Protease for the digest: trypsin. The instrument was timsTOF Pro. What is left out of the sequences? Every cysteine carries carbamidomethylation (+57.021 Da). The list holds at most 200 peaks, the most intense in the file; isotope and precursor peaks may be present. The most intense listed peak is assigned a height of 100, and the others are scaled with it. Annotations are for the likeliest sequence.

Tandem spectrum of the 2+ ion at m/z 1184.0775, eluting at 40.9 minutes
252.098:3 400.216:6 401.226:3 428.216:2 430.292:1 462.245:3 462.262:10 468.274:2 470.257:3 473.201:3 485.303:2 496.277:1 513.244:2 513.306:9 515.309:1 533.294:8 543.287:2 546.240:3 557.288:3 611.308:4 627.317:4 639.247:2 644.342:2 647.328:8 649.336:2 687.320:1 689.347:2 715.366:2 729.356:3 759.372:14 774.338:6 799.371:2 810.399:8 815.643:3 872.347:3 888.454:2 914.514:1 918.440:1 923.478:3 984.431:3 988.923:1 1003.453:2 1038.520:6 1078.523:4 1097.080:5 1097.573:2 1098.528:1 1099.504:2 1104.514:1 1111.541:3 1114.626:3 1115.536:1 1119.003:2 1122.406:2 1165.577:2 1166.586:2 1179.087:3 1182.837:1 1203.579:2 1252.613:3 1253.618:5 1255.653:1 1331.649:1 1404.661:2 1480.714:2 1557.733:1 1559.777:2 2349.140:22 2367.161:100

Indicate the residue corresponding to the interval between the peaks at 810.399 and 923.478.
With a residue mass of 113.084, leucine or isoleucine (L/I) matches the gap of 113.079.

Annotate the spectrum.
462.262 -> y4; 533.294 -> y5 +A; 647.328 -> y6 +N; 810.399 -> y7 +Y; 923.478 -> y8 +L; 1165.577 -> y11 +GAN; 1252.613 -> y12 +S; 1480.714 -> y14 +DL; 400.216 -> b4; 513.306 -> b5 +L; 644.342 -> b6 +M; 759.372 -> b7 +D; 1115.536 -> b11; 1557.733 -> b16; 1119.003 -> y22-17^2; 496.277 -> b5-17; 627.317 -> b6-17; 799.371 -> b8-17; 984.431 -> b10-18; 1098.528 -> b11-17; 485.303 -> a5; 1166.586 -> y11 M+1

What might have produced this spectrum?
LTNALMDGADLSGANLYNADLSK
Est. probability: 0.99